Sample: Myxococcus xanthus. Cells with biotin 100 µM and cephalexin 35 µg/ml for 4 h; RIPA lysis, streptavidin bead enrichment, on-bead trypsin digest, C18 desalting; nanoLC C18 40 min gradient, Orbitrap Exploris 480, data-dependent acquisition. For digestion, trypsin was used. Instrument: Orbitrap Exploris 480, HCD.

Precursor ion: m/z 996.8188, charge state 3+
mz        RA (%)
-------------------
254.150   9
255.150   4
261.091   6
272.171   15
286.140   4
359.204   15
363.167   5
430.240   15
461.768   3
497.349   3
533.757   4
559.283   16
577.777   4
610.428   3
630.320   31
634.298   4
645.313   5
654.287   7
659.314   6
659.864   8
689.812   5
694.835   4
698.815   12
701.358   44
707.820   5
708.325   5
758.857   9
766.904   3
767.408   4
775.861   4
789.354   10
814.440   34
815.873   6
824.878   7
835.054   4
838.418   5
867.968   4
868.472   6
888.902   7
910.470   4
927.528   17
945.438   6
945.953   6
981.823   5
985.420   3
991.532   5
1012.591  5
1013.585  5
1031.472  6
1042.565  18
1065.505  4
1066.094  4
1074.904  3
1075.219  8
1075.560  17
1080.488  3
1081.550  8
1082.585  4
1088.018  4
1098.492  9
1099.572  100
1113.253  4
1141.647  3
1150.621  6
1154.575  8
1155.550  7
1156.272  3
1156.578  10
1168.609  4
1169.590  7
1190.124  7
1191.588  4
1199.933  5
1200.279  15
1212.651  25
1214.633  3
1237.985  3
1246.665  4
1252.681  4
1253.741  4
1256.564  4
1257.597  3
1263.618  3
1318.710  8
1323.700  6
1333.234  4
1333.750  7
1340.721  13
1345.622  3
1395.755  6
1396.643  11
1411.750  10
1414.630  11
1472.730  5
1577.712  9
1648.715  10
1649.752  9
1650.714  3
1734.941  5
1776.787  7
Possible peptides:
1. EMPEVDHFLGTSAYAQIGDLLAAEASPR (0.99)
Molecular formula: C131H202N34O44S
Bonds covered: 18 of 27
Taxon: Myxococcus xanthus
Neutral mass: 2987.435 Da
Residues whose order the peaks leave open: E1-M2, P3-F8, G10-T11, S12-A13, P27-R28
Assignments: 255.150 -> y2-NH3, 261.091 -> b2, 272.171 -> y2, 286.140 -> int. IGD, 359.204 -> y3, 363.167 -> int. YAQ, 430.240 -> y4, 559.283 -> y5, 630.320 -> y6, 698.815 -> b13-H2O++, 701.358 -> y7, 707.820 -> b13++, 708.325 -> b13++ iso1, 789.354 -> b14++, 814.440 -> y8, 815.873 -> b15-H2O++, 824.878 -> b15++, 888.902 -> b16++, 927.528 -> y9, 945.438 -> b17++, 985.420 -> b8, 1031.472 -> b19++, 1042.565 -> y10, 1080.488 -> b9-H2O, 1081.550 -> y11-H2O, 1088.018 -> b20++, 1098.492 -> b9, 1099.572 -> y11, 1212.651 -> y12, 1256.564 -> b11, 1323.700 -> y13-NH3, 1340.721 -> y13, 1396.643 -> b13-H2O, 1411.750 -> y14, 1414.630 -> b13, 1577.712 -> b14, 1648.715 -> b15, 1776.787 -> b16